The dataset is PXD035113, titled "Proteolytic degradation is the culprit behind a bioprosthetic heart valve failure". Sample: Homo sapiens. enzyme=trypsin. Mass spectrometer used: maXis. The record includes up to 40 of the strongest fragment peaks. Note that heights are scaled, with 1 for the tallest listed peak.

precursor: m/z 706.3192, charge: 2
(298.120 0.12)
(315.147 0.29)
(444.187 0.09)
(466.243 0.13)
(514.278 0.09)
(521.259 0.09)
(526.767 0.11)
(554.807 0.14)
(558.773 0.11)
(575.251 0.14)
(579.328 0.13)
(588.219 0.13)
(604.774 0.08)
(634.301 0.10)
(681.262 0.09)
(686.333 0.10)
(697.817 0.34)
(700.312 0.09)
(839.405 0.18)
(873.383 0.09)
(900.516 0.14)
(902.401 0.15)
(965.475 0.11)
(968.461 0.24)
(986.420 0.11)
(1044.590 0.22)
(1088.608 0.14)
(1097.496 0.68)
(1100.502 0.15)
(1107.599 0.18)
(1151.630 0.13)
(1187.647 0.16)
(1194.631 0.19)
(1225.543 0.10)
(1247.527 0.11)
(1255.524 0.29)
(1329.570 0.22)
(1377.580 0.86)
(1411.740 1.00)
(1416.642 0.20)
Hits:
  WQEEMELYRQ: near certain
Modified residues: none; Precursor mass error: +0.0 ppm; Bond coverage: 6 of 9; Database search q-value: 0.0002; Observed mass: 1410.624 Da; Order not fixed by the main ion series: M5-E6, Y8-Q10
Ion assignments:
y3+	466.243
y4+	579.328
y6+	839.405
y7+	968.461
y8+	1097.496
y9+	1225.543
b2+	315.147
b3+	444.187
y9-NH3++	604.774
b2-NH3+	298.120
b9-H2O+	1247.527
parent-NH3++	697.817